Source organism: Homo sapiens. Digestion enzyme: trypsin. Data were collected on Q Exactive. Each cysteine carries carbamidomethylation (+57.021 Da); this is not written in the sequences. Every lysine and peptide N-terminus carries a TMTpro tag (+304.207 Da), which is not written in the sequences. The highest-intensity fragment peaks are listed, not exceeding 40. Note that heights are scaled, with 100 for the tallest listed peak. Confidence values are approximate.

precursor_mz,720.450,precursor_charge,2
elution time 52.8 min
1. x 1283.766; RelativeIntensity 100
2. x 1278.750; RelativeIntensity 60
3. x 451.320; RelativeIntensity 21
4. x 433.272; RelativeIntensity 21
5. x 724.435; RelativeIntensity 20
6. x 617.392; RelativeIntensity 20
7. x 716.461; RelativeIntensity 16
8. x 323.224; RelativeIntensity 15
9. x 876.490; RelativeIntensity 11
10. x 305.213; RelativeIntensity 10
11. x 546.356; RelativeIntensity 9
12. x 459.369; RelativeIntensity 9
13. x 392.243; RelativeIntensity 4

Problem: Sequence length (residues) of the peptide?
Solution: The peptide has 7 residues.

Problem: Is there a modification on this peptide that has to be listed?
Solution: No modifications to list.

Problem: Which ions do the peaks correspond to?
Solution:
m/z 451.320: y_1 +K
m/z 724.435: y_3 +CL
m/z 433.272: b_1 +Q
m/z 546.356: b_2 +L
m/z 617.392: b_3 +A
m/z 716.461: b_4 +V
m/z 876.490: b_5 +C
m/z 305.213: intact tag

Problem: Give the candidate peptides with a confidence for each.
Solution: QLAVCLK - firm

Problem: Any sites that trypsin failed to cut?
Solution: It has none.